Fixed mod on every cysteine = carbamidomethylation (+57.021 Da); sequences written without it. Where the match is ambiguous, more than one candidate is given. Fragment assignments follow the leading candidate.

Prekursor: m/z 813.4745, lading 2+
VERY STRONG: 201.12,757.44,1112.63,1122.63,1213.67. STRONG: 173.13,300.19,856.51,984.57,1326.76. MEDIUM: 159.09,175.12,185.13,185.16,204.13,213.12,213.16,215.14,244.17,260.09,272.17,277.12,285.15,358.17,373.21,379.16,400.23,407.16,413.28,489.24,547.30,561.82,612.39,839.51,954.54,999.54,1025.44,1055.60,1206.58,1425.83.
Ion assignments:
y1+ +R 175.12
y2+ +P 272.17
y3+ +Q 400.23
y4+ +F 547.30
y6+ +PI 757.44
y7+ +V 856.51
y8+ +Q 984.57
y9+ +A 1055.60
y10+ +G 1112.63
y11+ +T 1213.67
y12+ +L 1326.76
y13+ +V 1425.83
b2+ +TV 201.12
b3+ +V 300.19
b4+ +L 413.28
a2+ 173.13
VL-CO internal 185.16
VL internal 213.16
LT internal 215.14
TGAQ internal 358.17
Proposed sequence: TVVLTGAQVPIFQPR, probability 99%
PTMs: none
Molecular formula: C75H124N20O20
Monoisotopic mass: 1624.9301 Da
Precursor error: +2.7 ppm
Matched intensity: 69%
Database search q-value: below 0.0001
Source protein: asparaginase (A0A8R1WP55)
Taxon: Bombyx mori
Observed mass: 1624.934 Da
Residues whose order the peaks leave open: T1-V2, P10-I11

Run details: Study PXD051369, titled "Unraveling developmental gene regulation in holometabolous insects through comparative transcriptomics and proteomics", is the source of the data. The sample originates from Bombyx mori. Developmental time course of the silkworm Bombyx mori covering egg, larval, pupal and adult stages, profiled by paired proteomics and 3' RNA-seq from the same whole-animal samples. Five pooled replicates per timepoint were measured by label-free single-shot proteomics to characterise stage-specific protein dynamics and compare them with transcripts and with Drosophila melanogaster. Conditions of this sample: material: whole animal; time: pupa, day 3 post-pupation; stage: pupa. For digestion, trypsin was used. Instrument: Orbitrap Exploris 480, HCD.